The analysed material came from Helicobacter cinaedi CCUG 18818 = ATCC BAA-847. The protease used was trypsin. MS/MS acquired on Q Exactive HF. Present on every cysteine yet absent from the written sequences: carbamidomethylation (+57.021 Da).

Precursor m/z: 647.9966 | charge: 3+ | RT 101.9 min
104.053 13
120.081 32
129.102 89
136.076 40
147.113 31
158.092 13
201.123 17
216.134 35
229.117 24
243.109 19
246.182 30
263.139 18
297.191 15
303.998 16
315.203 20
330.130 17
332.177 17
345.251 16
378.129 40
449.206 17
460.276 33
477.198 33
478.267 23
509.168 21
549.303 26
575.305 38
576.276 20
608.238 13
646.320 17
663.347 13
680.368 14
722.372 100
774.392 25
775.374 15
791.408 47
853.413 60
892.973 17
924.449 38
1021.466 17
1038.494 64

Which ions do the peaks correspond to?
147.113 y1 +K, 246.182 y2 +V, 345.251 y3 +V, 460.276 y4 +D, 575.305 y5 +D, 722.372 y6 +F, 853.413 y7 +M, 924.449 y8 +A, 1038.494 y9 +N, 216.134 b2 +SK, 315.203 b3 +V, 478.267 b4 +Y, 549.303 b5 +A, 663.347 b6 +N, 332.177 b6++, 791.408 b7 +Q, 129.102 y1-H2O, 1021.466 y9-NH3, 297.191 b3-H2O, 646.320 b6-NH3, 243.109 int. NQ, 263.139 int. VY, 330.130 int. DDV, 378.129 int. FDD, 477.198 int. FDDV, 509.168 int. MFDD, 104.053 imm M, 120.081 imm F, 136.076 imm Y

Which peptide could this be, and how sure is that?
SKVYANQLNAMFDDVVK
Conf.: 99%
Alternative assignments: none in contention

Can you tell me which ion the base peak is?
The ion at m/z 722.372 is y6, corresponding to the last 6 residues (FDDVVK), charge 1+.

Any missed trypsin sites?
The enzyme failed to cut after K2, giving a count of 1.

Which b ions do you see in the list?
b2, b3, b4, b5, b6 and b7.